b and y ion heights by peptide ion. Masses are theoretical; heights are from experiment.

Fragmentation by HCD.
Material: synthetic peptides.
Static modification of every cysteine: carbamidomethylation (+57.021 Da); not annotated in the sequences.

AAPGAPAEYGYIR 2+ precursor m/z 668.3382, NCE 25
(297.156 3%) <b4>
(368.193 9%) <b5>
(484.745 6%) <y8++>
(508.288 1%) <y4>
(520.264 2%) <y9++>
(597.301 100%) <y11++>
(632.820 2%) <y12++>
(671.351 2%) <y5>
(800.394 1%) <y6>
(871.431 1%) <y7>
(968.484 26%) <y8>
(1039.521 2%) <y9>
(1096.542 3%) <y10>
(1193.595 2%) <y11>

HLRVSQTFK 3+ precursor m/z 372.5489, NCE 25
(147.113 30%) <y1>
(204.129 4%) <b3++>
(251.150 6%) <b2>
(294.181 7%) <y2>
(297.180 4%) <b5++>
(355.198 1%) <y6++>
(361.209 37%) <b6++>
(395.229 4%) <y3>
(407.251 1%) <b3>
(411.733 100%) <b7++>
(433.248 11%) <y7++>
(485.267 19%) <b8++>
(489.790 66%) <y8++>
(523.287 1%) <y4>
(593.352 2%) <b5>
(610.320 3%) <y5>
(709.388 1%) <y6>
(721.410 10%) <b6>
(822.458 16%) <b7>

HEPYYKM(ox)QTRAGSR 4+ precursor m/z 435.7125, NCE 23
(267.109 42%) <b2>
(350.854 17%) <y9+++>
(388.212 17%) <y7++>
(405.208 17%) <y10+++>
(461.730 67%) <y8++>
(491.914 100%) <y12+++>
(525.777 25%) <y9++>
(527.225 17%) <b4>
(534.928 17%) <y13+++>
(607.309 8%) <y10++>
(690.288 8%) <b5>

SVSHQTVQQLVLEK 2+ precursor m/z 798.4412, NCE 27
(147.113 25%) <y1>
(276.155 25%) <y2>
(389.239 75%) <y3>
(411.199 38%) <b4>
(488.308 25%) <y4>
(498.249 25%) <b9++>
(539.257 38%) <b5>
(554.791 25%) <b10++>
(604.325 25%) <b11++>
(640.305 12%) <b6>
(661.875 75%) <y11++>
(705.391 100%) <y12++>
(739.373 25%) <b7>
(857.509 12%) <y7>
(867.432 12%) <b8>
(956.578 25%) <y8>
(995.490 25%) <b9>
(1057.625 75%) <y9>
(1108.575 25%) <b10>
(1185.684 62%) <y10>
(1207.643 50%) <b11>
(1320.727 25%) <b12>
(1449.770 12%) <b13>

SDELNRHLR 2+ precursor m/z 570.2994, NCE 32
(175.119 40%) <y1>
(203.066 9%) <b2>
(288.203 6%) <y2>
(332.109 11%) <b3>
(348.207 2%) <y5++>
(404.749 16%) <y6++>
(425.262 14%) <y3>
(426.702 6%) <b7++>
(469.270 100%) <y7++>
(483.244 4%) <b8++>
(526.783 2%) <y8++>
(715.337 4%) <b6>
(852.396 11%) <b7>
(965.480 15%) <b8>

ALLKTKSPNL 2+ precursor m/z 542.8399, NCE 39
(132.102 8%) <y1>
(185.128 100%) <b2>
(246.145 19%) <y2>
(298.213 12%) <b3>
(343.198 78%) <y3>
(394.237 16%) <y7++>
(420.271 4%) <b8++>
(426.307 7%) <b4>
(430.230 34%) <y4>
(450.779 8%) <y8++>
(477.293 5%) <b9++>
(507.321 4%) <y9++>
(527.355 14%) <b5>
(659.372 36%) <y6>
(742.482 14%) <b7>
(787.467 42%) <y7>
(900.551 15%) <y8>

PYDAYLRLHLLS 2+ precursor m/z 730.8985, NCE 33
(110.071 17%) <imm. H>
(219.134 5%) <y2>
(261.123 21%) <b2>
(376.150 45%) <b3>
(440.222 3%) <b7++>
(447.187 16%) <b4>
(469.277 7%) <y4>
(496.764 5%) <b8++>
(565.293 100%) <b9++>
(582.361 2%) <y5>
(600.840 3%) <y10++>
(610.251 5%) <b5>
(621.835 61%) <b10++>
(678.377 19%) <b11++>
(682.372 5%) <y11++>
(723.335 2%) <b6>
(738.462 12%) <y6>
(851.546 19%) <y7>
(879.436 11%) <b7>
(992.520 17%) <b8>
(1014.609 21%) <y8>
(1085.647 24%) <y9>
(1129.579 23%) <b9>
(1200.674 53%) <y10>
(1242.663 4%) <b10>
(1363.737 23%) <y11>

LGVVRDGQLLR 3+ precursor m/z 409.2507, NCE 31
(171.113 4%) <b2>
(175.119 8%) <y1>
(288.203 1%) <y2>
(401.287 2%) <y3>
(429.251 2%) <y7++>
(478.785 13%) <y8++>
(528.320 19%) <y9++>
(556.830 100%) <y10++>
(586.367 4%) <y5>
(701.394 3%) <y6>
(825.458 2%) <b8>
(938.542 1%) <b9>

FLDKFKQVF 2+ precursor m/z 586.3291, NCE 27
(166.086 39%) <y1>
(261.160 47%) <b2>
(265.155 33%) <y2>
(376.187 20%) <b3>
(390.226 2%) <b6++>
(393.213 9%) <y3>
(398.739 8%) <y6++>
(454.255 25%) <b7++>
(456.253 24%) <y7++>
(503.790 100%) <b8++>
(504.282 56%) <b4>
(512.795 28%) <y8++>
(521.308 11%) <y4>
(651.350 19%) <b5>
(668.377 25%) <y5>
(779.445 27%) <b6>
(796.472 20%) <y6>
(907.504 37%) <b7>
(911.499 78%) <y7>
(1006.572 14%) <b8>
(1024.583 10%) <y8>

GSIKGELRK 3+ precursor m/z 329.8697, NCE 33
(145.061 5%) <b2>
(147.113 20%) <y1>
(208.653 8%) <y3++>
(258.145 4%) <b3>
(301.685 11%) <y5++>
(303.214 8%) <y2>
(365.732 32%) <y6++>
(416.298 23%) <y3>
(422.274 4%) <y7++>
(443.261 2%) <b5>
(465.790 2%) <y8++>
(545.341 5%) <y4>
(602.362 100%) <y5>
(730.457 23%) <y6>

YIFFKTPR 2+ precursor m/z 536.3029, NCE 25
(175.119 1%) <y1>
(251.161 1%) <y4++>
(272.172 5%) <y2>
(277.155 41%) <b2>
(324.695 2%) <y5++>
(373.219 16%) <y3>
(398.229 100%) <y6++>
(424.223 14%) <b3>
(454.771 19%) <y7++>
(501.314 21%) <y4>
(571.292 3%) <b4>
(648.383 30%) <y5>
(699.386 1%) <b5>
(795.451 70%) <y6>
(800.434 2%) <b6>
(908.535 2%) <y7>

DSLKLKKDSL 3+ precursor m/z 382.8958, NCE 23
(132.102 18%) <y1>
(203.066 16%) <b2>
(219.134 6%) <y2>
(279.168 1%) <b5++>
(295.679 2%) <y5++>
(352.221 5%) <y6++>
(407.263 6%) <b7++>
(416.269 29%) <y7++>
(444.245 2%) <b4>
(462.256 9%) <y4>
(464.777 6%) <b8++>
(472.811 100%) <y8++>
(508.293 22%) <b9++>
(516.327 90%) <y9++>
(557.329 3%) <b5>
(590.351 8%) <y5>
(703.435 12%) <y6>
(831.530 2%) <y7>